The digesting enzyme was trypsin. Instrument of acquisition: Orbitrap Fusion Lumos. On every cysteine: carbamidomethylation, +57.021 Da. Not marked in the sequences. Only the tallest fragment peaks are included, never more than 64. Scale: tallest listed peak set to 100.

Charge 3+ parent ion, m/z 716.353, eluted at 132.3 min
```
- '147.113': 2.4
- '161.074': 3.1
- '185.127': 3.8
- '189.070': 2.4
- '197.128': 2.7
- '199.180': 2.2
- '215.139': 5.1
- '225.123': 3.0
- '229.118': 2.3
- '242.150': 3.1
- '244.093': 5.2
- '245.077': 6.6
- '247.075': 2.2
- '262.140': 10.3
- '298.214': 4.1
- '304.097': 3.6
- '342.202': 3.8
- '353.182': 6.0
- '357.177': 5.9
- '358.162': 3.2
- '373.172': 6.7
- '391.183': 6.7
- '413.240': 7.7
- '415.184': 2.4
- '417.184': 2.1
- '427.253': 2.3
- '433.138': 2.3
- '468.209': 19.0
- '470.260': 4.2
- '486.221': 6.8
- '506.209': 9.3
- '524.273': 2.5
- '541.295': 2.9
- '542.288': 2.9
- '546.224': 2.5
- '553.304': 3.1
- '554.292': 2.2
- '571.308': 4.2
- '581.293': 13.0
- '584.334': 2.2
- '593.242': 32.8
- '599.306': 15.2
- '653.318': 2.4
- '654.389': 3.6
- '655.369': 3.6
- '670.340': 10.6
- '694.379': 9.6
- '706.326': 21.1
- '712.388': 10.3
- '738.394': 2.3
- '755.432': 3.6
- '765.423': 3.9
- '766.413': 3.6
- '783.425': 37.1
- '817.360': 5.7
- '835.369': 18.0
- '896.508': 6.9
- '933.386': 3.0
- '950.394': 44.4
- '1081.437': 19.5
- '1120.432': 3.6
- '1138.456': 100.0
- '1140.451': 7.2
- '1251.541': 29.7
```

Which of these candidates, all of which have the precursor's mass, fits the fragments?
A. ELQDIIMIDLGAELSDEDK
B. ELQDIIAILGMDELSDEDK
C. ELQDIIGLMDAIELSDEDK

ELQDIIAILGMDELSDEDK, candidate B. Matched b and y ions: 10 for A, 16 for B and 10 for C.

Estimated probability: 99%
Explained peaks: y1+ +K = 147.113, y2+ +D = 262.140, y3+ +E = 391.183, y4+ +D = 506.209, y5+ +S = 593.242, y6+ +L = 706.326, y7+ +E = 835.369, y8+ +D = 950.394, y9+ +M = 1081.437, y10+ +G = 1138.456, y11+ +L = 1251.541, b4+ = 486.221, b5+ +I = 599.306, b6+ +I = 712.388, b7+ +A = 783.425, b8+ +I = 896.508, y3-H2O+ = 373.172, y7-H2O+ = 817.360, b2-H2O+ = 225.123, b3-H2O+ = 353.182, b4-H2O+ = 468.209, b5-H2O+ = 581.293, b6-H2O+ = 694.379, a2+ = 215.139, a5+ = 571.308, a7+ = 755.432, int(GM-CO) = 161.074, int(IA) = 185.127, int(GM) = 189.070, int(DI) = 229.118, int(LQ) = 242.150, int(QD) = 244.093, int(DE) = 245.077, int(MD) = 247.075, int(IIA) = 298.214, int(GMD) = 304.097, int(DII) = 342.202, int(LQD) = 357.177, int(DEL) = 358.162, int(DIIA) = 413.240, int(GMDE) = 433.138, int(LQDI) = 470.260